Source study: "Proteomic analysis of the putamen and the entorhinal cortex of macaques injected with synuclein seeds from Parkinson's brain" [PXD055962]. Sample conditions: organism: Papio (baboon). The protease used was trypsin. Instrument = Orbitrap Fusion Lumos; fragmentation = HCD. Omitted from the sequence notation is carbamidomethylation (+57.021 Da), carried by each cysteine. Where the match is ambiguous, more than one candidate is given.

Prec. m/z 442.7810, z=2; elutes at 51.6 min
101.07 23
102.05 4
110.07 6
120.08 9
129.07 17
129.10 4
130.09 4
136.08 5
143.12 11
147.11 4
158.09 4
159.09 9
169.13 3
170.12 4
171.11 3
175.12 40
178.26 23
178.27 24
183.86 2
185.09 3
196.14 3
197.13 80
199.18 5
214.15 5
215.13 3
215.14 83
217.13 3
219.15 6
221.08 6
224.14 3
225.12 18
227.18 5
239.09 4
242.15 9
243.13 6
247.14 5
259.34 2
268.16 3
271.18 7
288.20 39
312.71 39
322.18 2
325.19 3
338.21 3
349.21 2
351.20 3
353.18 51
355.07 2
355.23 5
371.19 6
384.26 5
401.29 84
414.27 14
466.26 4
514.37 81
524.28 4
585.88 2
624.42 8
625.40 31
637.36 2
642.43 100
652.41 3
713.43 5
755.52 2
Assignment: EIQILLR [very strong]
Molecular formula: C40H73N11O11
Theoretical neutral mass: 883.5491 Da
Matched intensity: 64%
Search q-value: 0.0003
From protein: Mitogen-activated protein kinase (MAPK3, A0A096NHR1)
Residues the ladder does not order: none
Ions assigned: 101.07: immonium Q, 102.05: a1, 158.09: y1-17, 175.12: y1, 199.18: int(IL-28), 214.15: int(IQ-28), 215.14: a2, 225.12: b2-18, 227.18: int(IL), 242.15: int(IQ), 243.13: b2, 271.18: y2-17, 288.20: y2, 353.18: b3-18, 355.23: int(IQI), 371.19: b3, 384.26: y3-17, 401.29: y3, 466.26: b4-18, 514.37: y4, 625.40: y5-17, 642.43: y5, 755.52: y6